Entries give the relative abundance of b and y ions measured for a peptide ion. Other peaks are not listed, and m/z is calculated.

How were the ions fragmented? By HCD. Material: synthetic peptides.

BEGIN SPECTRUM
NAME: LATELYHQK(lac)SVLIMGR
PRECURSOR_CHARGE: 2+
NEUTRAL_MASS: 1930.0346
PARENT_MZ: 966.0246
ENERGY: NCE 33
- 175.119;0.34 <y1>
- 185.128;0.16 <b2>
- 232.140;0.22 <y2>
- 286.176;0.13 <b3>
- 363.181;0.25 <y3>
- 415.219;0.33 <b4>
- 476.265;0.22 <y4>
- 528.303;0.09 <b5>
- 589.349;0.23 <y5>
- 620.845;0.46 <y10(2+)>
- 688.417;0.19 <y6>
- 702.377;0.11 <y11(2+)>
- 758.919;0.12 <y12(2+)>
- 775.449;0.49 <y7>
- 828.425;0.12 <b7>
- 873.964;0.23 <y14(2+)>
- 956.484;0.12 <b8>
- 975.566;0.63 <y8>
- 1103.624;0.92 <y9>
- 1156.600;0.18 <b9>
- 1240.683;1.00 <y10>
- 1243.632;0.09 <b10>
- 1403.746;0.56 <y11>
- 1455.784;0.11 <b12>
- 1516.830;0.13 <y12>
END SPECTRUM

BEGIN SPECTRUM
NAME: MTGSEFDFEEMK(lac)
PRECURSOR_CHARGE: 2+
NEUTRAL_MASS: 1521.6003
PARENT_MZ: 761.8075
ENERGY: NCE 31
- 233.095;1.00 <b2>
- 350.174;0.03 <y2>
- 377.149;0.14 <b4>
- 479.217;0.50 <y3>
- 608.260;0.27 <y4>
- 755.328;0.26 <y5>
- 870.355;0.35 <y6>
- 1017.423;0.97 <y7>
- 1044.398;0.03 <b9>
- 1146.466;0.29 <y8>
- 1233.498;0.34 <y9>
- 1290.519;0.91 <y10>
- 1391.567;0.53 <y11>
END SPECTRUM

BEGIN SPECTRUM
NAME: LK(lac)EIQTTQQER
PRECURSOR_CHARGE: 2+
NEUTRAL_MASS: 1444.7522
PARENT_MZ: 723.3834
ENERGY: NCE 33
- 175.119;0.10 <y1>
- 304.162;0.04 <y2>
- 314.207;0.47 <b2>
- 331.167;0.01 <y5(2+)>
- 432.220;0.07 <y3>
- 443.250;0.48 <b3>
- 556.334;0.04 <b4>
- 560.279;0.08 <y4>
- 661.326;0.17 <y5>
- 666.841;0.01 <y10(2+)>
- 762.374;0.38 <y6>
- 890.433;0.59 <y7>
- 1003.517;0.55 <y8>
- 1132.559;1.00 <y9>
- 1332.675;0.04 <y10>
END SPECTRUM

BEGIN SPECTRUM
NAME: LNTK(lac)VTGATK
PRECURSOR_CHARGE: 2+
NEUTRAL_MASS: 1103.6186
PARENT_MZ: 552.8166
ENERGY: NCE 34
- 147.113;0.21 <y1>
- 228.134;0.45 <b2>
- 248.160;0.20 <y2>
- 319.198;0.07 <y3>
- 329.182;0.14 <b3>
- 376.219;0.32 <y4>
- 388.729;0.06 <y7(2+)>
- 439.253;0.15 <y8(2+)>
- 477.267;0.75 <y5>
- 496.275;0.03 <y9(2+)>
- 529.298;0.06 <b4>
- 576.335;1.00 <y6>
- 776.451;0.52 <y7>
- 786.436;0.01 <b7>
- 877.499;0.87 <y8>
- 958.520;0.03 <b9>
- 991.542;0.30 <y9>
END SPECTRUM

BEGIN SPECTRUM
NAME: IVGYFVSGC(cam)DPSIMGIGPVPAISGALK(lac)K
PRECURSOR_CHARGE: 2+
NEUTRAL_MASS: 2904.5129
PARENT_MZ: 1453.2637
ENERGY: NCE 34
- 147.113;0.03 <y1>
- 213.160;0.09 <b2>
- 270.181;0.19 <b3>
- 347.229;0.27 <y2>
- 433.245;0.06 <b4>
- 460.313;0.14 <y3>
- 531.350;0.06 <y4>
- 580.313;0.17 <b5>
- 588.372;0.19 <y5>
- 675.404;0.46 <y6>
- 679.381;0.06 <b6>
- 766.413;0.03 <b7>
- 788.488;0.15 <y7>
- 859.525;0.04 <y8>
- 956.578;1.00 <y9>
- 1152.699;0.15 <y11>
- 1209.720;0.56 <y12>
- 1322.804;0.04 <y13>
- 1379.826;0.20 <y14>
- 1510.866;0.10 <y15>
- 1623.950;0.02 <y16>
- 1808.035;0.06 <y18>
END SPECTRUM

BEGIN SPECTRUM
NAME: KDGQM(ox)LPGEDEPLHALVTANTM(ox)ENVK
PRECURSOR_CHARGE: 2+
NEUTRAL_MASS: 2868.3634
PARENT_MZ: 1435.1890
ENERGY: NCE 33
- 147.113;0.11 <y1>
- 244.129;0.20 <b2>
- 301.151;0.38 <b3>
- 429.209;1.00 <b4>
END SPECTRUM

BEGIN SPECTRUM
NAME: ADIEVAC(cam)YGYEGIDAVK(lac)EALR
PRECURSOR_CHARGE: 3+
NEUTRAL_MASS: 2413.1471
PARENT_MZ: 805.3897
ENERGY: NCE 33
- 175.119;0.20 <y1>
- 187.071;0.09 <b2>
- 288.203;0.18 <y2>
- 300.155;0.17 <b3>
- 344.703;0.05 <y5(2+)>
- 359.240;0.18 <y3>
- 394.237;0.05 <y6(2+)>
- 429.198;0.22 <b4>
- 429.756;0.01 <y7(2+)>
- 487.269;0.01 <y8(2+)>
- 488.283;0.33 <y4>
- 528.266;0.15 <b5>
- 572.322;0.01 <y10(2+)>
- 599.304;0.09 <b6>
- 688.399;0.69 <y5>
- 787.467;0.44 <y6>
- 858.504;0.42 <y7>
- 973.531;1.00 <y8>
- 979.419;0.04 <b9>
- 1086.615;0.09 <y9>
- 1143.637;0.36 <y10>
- 1272.679;0.16 <y11>
- 1328.546;0.02 <b12>
- 1435.743;0.05 <y12>
- 1492.764;0.11 <y13>
- 1655.828;0.03 <y14>
END SPECTRUM